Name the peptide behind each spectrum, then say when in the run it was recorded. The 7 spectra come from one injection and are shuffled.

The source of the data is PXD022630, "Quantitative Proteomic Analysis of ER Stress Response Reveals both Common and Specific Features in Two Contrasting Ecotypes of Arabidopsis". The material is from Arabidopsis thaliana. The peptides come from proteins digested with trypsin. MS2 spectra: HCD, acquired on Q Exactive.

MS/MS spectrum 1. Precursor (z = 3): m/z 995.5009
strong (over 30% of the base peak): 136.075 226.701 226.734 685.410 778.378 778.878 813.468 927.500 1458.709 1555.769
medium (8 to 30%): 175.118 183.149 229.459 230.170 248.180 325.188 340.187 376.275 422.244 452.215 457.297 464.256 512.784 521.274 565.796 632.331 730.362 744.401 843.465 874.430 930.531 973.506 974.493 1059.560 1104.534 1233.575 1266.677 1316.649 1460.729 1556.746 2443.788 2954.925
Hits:
#1 (tmt)-LNLDQNPLEYPPQEMVNQSAEAVR (0.99)
What each peak is: 175.118: y1 | 632.331: y6 | 874.430: y8 | 973.506: y9 | 1104.534: y10 | 1233.575: y11 | 1458.709: y13 | 1555.769: y14 | 778.378: y14^2 | 457.297: b2 | 685.410: b4 | 813.468: b5 | 927.500: b6 | 1266.677: b9 | 325.188: int. NPL | 340.187: int. PLE | 452.215: int. PPQE | 136.075: imm. Y | 230.170: whole tag | 778.878: y14^2 13C
Eluted at 38.8 min

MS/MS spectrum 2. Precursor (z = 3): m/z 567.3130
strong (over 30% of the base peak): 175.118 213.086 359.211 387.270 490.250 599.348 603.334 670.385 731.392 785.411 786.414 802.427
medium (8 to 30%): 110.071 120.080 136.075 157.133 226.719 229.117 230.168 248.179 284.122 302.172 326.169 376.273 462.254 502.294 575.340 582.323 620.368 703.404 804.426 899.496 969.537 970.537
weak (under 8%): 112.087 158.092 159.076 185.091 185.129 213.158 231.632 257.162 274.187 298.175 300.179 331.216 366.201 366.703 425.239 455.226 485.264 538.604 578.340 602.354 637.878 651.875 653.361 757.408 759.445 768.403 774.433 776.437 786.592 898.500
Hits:
#1 (tmt)-EMIQAIDAPDIVR (0.99)
What each peak is: 175.118: y1 | 274.187: y2 | 387.270: y3 | 502.294: y4 | 599.348: y5 | 300.179: y5^2 | 670.385: y6 | 785.411: y7 | 898.500: y8 | 969.537: y9 | 485.264: y9^2 | 359.211: b1 | 490.250: b2 | 603.334: b3 | 731.392: b4 | 802.427: b5 | 158.092: y1-17 | 257.162: y2-17 | 582.323: y5-17 | 653.361: y6-17 | 331.216: a1 | 462.254: a2 | 575.340: a3 | 703.404: a4 | 774.433: a5 | 157.133: int. AI-28 | 185.091: int. PD-28 | 185.129: int. AI | 213.086: int. PD | 213.158: int. IV | 229.117: int. ID | 284.122: int. DAP | 326.169: int. PDI | 425.239: int. PDIV | 112.087: imm. R-17 | 230.168: whole tag | 970.537: y9 13C
Eluted at 33.0 min

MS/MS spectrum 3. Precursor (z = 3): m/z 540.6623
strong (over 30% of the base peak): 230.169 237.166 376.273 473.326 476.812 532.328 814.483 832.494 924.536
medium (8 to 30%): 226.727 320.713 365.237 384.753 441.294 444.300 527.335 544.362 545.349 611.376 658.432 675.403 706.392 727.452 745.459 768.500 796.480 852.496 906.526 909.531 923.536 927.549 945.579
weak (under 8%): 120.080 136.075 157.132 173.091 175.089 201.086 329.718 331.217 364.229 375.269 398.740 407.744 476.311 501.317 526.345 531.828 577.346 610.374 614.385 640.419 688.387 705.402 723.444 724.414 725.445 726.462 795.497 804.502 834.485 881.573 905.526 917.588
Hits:
#1 (tmt)-TITLSSLMAPK(tmt) (0.99)
What each peak is: 376.273: y1 | 473.326: y2 | 237.166: y2^2 | 544.362: y3 | 675.403: y4 | 331.217: b1 | 444.300: b2 | 545.349: b3 | 658.432: b4 | 745.459: b5 | 832.494: b6 | 945.579: b7 | 526.345: y3-18 | 527.335: b3-18 | 640.419: b4-18 | 727.452: b5-18 | 814.483: b6-18 | 804.502: a6 | 917.588: a7 | 230.169: whole tag
Eluted at 38.5 min

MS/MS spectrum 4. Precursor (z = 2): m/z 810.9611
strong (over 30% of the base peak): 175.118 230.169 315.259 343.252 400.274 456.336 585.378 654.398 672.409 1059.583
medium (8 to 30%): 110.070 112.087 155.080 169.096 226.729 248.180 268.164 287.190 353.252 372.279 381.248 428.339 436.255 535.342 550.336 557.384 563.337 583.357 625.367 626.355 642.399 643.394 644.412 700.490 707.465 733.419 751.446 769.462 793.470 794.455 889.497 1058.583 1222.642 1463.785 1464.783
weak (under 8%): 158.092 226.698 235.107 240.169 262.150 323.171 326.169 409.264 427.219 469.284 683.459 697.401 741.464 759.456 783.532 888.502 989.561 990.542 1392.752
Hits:
#1 (tmt)-GLYPVETISTVGR (0.99)
What each peak is: 175.118: y1 | 733.419: y7 | 1058.583: y10 | 287.190: b1 | 400.274: b2 | 563.337: b3 | 759.456: b5 | 888.502: b6 | 989.561: b7 | 158.092: y1-17 | 372.279: a2 | 535.342: a3 | 112.087: imm. R-17 | 230.169: whole tag
Eluted at 29.7 min

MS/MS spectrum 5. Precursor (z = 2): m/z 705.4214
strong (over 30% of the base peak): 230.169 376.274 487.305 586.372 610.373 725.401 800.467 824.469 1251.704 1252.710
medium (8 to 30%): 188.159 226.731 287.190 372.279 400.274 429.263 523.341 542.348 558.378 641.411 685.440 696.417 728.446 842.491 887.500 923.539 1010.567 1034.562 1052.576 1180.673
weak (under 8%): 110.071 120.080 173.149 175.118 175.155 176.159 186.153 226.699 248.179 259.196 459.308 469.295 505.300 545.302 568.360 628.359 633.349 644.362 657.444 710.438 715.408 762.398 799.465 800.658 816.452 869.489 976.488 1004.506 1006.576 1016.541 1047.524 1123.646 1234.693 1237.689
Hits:
#1 (tmt)-GLSVVDSFK(tmt) (0.99)
What each peak is: 376.274: y1 | 523.341: y2 | 610.373: y3 | 725.401: y4 | 824.469: y5 | 923.539: y6 | 1010.567: y7 | 1123.646: y8 | 287.190: b1 | 400.274: b2 | 487.305: b3 | 586.372: b4 | 685.440: b5 | 800.467: b6 | 887.500: b7 | 1034.562: b8 | 469.295: b3-18 | 568.360: b4-18 | 869.489: b7-18 | 259.196: a1 | 372.279: a2 | 459.308: a3 | 558.378: a4 | 657.444: a5 | 1006.576: a8 | 696.417: p-18^2 | 120.080: imm. F | 230.169: whole tag
Eluted at 31.4 min

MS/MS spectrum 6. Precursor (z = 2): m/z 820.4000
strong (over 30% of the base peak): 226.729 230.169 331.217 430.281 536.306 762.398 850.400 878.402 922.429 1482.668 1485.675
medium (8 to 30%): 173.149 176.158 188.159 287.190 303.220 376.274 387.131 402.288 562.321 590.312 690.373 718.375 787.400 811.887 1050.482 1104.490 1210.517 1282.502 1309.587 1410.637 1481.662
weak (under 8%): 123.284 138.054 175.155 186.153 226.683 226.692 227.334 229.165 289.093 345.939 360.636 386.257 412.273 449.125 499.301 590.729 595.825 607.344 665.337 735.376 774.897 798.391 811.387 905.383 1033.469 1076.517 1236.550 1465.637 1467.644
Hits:
#1 (tmt)-TVC(cam)QC(cam)PEC(cam)K(tmt) (0.99)
What each peak is: 376.274: y1 | 536.306: y2 | 665.337: y3 | 762.398: y4 | 922.429: y5 | 1050.482: y6 | 1210.517: y7 | 1309.587: y8 | 331.217: b1 | 430.281: b2 | 590.312: b3 | 718.375: b4 | 878.402: b5 | 1104.490: b7 | 1033.469: y6-17 | 412.273: b2-18 | 303.220: a1 | 402.288: a2 | 562.321: a3 | 690.373: a4 | 850.400: a5 | 811.387: p-18^2 | 811.887: p-17^2 | 289.093: int. C(cam)Q | 387.131: int. C(cam)PE | 449.125: int. C(cam)QC(cam) | 230.169: whole tag
Eluted at 8.7 min

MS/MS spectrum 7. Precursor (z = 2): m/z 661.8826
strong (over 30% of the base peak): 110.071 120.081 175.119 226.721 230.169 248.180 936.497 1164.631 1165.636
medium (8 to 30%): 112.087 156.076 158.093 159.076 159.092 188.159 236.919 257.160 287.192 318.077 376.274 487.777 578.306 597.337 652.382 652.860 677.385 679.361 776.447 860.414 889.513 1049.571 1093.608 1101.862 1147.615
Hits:
#1 (tmt)-GFGSTISGIVR (0.99)
What each peak is: 175.119: y1 | 889.513: y9 | 287.192: b1 | 679.361: b5 | 936.497: b8 | 158.093: y1-17 | 257.160: y2-17 | 112.087: imm. R-17 | 120.081: imm. F | 230.169: whole tag
Eluted at 27.0 min